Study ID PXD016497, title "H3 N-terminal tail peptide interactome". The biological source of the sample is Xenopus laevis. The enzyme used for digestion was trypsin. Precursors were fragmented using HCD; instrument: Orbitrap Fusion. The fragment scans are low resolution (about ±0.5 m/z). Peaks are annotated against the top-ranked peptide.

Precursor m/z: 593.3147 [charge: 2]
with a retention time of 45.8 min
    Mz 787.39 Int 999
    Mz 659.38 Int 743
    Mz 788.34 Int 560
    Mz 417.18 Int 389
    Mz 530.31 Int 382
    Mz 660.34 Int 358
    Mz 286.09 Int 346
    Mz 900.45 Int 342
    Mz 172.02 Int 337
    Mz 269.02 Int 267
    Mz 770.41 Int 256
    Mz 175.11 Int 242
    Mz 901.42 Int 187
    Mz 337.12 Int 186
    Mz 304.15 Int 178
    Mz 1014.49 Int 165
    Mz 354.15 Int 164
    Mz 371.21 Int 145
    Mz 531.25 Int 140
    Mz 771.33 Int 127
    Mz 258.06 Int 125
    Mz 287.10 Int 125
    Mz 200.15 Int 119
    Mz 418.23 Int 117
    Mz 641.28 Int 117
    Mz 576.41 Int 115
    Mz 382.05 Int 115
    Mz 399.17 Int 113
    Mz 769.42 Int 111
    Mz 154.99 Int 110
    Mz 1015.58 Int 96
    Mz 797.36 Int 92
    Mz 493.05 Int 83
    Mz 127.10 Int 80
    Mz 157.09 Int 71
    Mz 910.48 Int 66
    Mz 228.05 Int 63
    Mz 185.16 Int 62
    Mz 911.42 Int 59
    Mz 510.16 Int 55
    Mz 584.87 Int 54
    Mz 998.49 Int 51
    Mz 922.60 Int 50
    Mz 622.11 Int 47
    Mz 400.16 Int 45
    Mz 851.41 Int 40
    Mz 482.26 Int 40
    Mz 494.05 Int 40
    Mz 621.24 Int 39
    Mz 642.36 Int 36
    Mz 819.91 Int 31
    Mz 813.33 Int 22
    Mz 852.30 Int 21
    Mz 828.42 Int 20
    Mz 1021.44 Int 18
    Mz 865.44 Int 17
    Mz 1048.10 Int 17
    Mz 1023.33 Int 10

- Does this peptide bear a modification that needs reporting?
  Modifications to report: none.

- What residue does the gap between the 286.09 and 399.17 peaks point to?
  A gap of 113.08 fits leucine or isoleucine (L/I), residue mass 113.08.

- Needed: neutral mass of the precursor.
  1184.615 Da, from (m/z − 1.00728) × 2.

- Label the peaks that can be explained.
  175.11: y1+
304.15: y2+
417.18: y3+
530.31: y4+
659.38: y5+
787.39: y6+
900.45: y7+
1014.49: y8+
172.02: b2+
286.09: b3+
399.17: b4+
157.09: y1-H2O+
641.28: y5-H2O+
770.41: y6-NH3+
154.99: b2-NH3+
269.02: b3-NH3+
382.05: b4-NH3+
510.16: b5-NH3+
865.44: b8-NH3+
258.06: a3+
371.21: a4+
769.42: b7+ or y6-H2O+
418.23: y3+ isotope
531.25: y4+ isotope
660.34: y5+ isotope
771.33: y6-NH3+ isotope
788.34: y6+ isotope
901.42: y7+ isotope
1015.58: y8+ isotope

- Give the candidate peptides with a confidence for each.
  - GNNLQEILER, firm, 99%